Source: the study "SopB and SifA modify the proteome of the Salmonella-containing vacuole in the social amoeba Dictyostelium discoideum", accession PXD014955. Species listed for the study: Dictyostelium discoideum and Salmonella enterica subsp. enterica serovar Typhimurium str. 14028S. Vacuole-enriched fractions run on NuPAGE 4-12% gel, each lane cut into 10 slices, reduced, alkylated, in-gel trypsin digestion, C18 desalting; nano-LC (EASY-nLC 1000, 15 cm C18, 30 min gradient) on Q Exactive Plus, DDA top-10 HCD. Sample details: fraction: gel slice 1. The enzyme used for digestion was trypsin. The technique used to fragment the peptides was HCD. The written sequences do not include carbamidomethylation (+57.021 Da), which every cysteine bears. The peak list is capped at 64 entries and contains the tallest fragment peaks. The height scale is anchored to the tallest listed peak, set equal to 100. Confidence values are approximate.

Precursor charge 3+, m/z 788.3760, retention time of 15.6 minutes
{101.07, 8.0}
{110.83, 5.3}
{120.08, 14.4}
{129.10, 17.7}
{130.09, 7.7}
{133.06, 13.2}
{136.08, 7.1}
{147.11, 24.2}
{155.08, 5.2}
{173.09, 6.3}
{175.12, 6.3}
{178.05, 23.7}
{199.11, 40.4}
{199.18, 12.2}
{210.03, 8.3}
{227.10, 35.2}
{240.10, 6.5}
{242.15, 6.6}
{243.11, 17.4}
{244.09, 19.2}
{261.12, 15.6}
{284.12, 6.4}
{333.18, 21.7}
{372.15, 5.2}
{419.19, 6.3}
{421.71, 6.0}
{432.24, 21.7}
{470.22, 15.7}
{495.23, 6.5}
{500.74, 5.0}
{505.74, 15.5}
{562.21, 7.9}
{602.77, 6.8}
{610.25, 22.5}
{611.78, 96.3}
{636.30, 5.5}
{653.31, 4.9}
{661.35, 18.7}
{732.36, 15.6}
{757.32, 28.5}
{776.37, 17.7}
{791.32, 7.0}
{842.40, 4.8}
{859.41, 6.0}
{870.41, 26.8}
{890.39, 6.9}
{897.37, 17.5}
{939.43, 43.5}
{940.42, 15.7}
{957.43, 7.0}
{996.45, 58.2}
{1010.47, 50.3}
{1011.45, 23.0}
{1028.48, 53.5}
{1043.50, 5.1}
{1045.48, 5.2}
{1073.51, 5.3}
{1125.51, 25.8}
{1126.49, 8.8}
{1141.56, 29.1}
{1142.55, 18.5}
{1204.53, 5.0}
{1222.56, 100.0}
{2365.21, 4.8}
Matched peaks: 147.11: y1 +K | 333.18: y3 +GE | 432.24: y4 +V | 661.35: y6 +TQ | 776.37: y7 +D | 939.43: y8 +Y | 470.22: y8 2+ | 996.45: y9 +G | 1125.51: y10 +E | 1222.56: y11 +P | 611.78: y11 2+ | 173.09: b2 +TA | 495.23: b5 +NAH | 610.25: b6 +D | 757.32: b7 +F | 870.41: b8 +I | 957.43: b9 +S | 1028.48: b10 +A | 1141.56: b11 +L | 129.10: y1-H2O | 130.09: y1-NH3 | 1204.53: y11-H2O | 602.77: y11-H2O 2+ | 155.08: b2-H2O | 940.42: b9-NH3 | 1010.47: b10-H2O | 1011.45: b10-NH3 | 505.74: b10-H2O 2+ | 199.11: internal-PE-CO | 227.10: internal-PE | 284.12: internal-PEG | 562.21: internal-PEGYD | 101.07: imm(Q) | 120.08: imm(F) | 136.08: imm(Y)
Best hit: TANAHDFISALPEGYDTQVGEK (prob. 99%)
Mods: none
Calculated mass: 2362.1077 Da
Precursor mass error: -0.7 ppm
Share of listed intensity explained: 77%
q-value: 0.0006
Residues the ladder does not order: T1-A2, N3-H5, T17-Q18, G20-E21